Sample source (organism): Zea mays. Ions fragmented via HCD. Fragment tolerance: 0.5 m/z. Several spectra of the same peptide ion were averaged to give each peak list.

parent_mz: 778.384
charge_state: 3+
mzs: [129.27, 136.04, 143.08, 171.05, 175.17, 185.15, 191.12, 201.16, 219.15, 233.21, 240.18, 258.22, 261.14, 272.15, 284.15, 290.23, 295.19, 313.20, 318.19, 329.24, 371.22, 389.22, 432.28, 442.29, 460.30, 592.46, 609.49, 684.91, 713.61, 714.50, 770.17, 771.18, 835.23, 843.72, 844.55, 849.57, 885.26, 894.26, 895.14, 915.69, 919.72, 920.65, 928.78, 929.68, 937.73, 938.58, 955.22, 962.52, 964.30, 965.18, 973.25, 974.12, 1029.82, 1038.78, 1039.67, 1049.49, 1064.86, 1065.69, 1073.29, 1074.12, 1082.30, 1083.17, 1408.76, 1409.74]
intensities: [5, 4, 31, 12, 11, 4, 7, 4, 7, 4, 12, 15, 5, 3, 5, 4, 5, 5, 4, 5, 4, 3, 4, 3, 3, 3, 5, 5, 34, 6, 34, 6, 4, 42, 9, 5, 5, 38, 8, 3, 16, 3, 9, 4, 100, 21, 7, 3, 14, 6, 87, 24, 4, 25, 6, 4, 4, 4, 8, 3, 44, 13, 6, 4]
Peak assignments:
mz,ion
175.17,y1
609.49,y4
684.91,y11++
713.61,y12++
770.17,y13++
843.72,y14++
894.26,y15++
937.73,y16++
973.25,y17++
1038.78,y18++
1082.30,y19++
171.05,b2
258.22,b3
389.22,b4
313.20,y2-H2O
962.52,y7-NH3
1049.49,y8-NH3
964.30,y17-H2O++
1073.29,y19-H2O++
240.18,b3-H2O
371.22,b4-H2O
442.29,b5-H2O
919.72,b18-H2O++
143.08,a2
432.28,a5
928.78,b18++ or y16-H2O++
Match: GLSMASTFIGNSTSIQEMFRR (99%)
PTMs: none | Monoisotopic mass: 2332.1304 Da | Share of listed intensity explained: 71% | Order not fixed by the main ion series: G1-L2, N11-E17, M18-R20